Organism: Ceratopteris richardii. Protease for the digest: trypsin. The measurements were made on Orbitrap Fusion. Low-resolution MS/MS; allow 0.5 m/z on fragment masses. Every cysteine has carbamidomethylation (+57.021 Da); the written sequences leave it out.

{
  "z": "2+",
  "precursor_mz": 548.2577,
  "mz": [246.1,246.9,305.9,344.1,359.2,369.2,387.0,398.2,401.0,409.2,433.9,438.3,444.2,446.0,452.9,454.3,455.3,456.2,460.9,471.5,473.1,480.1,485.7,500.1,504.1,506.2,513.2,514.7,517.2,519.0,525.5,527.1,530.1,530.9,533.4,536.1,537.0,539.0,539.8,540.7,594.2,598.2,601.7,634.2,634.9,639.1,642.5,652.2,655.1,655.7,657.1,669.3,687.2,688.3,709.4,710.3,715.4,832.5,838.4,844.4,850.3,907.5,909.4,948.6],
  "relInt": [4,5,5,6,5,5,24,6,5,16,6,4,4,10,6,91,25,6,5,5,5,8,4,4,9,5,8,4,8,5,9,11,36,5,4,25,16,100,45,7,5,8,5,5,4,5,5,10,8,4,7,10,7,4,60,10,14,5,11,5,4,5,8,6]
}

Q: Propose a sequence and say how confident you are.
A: ADAEGTAAYAR [confident]

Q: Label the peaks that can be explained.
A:
mz,ion
246.1,y2 +AR
409.2,y3 +Y
652.2,y6 +TAA
709.4,y7 +G
838.4,y8 +E
909.4,y9 +A
387.0,b4
444.2,b5 +G
687.2,b8 +TAA
850.3,b9 +Y
369.2,b4-H2O
527.1,b6-H2O
598.2,b7-H2O
669.3,b8-H2O
359.2,a4
517.2,a6
539.0,p-H2O 2+
688.3,b8 isotope
710.3,y7 isotope

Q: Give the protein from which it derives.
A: NADP-dependent oxidoreductase domain-containing protein (KP509_02G087700, A0A8T2VGE3), residues 53 to 63; it is shared, with other genes numbering 1.

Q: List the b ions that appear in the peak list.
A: b4, b5, b8 and b9.

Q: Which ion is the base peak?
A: The peak at m/z 539.0 belongs to p-H2O 2+, i.e. the whole peptide after loss of water.

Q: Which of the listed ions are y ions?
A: y2, y3, y6, y7, y8 and y9.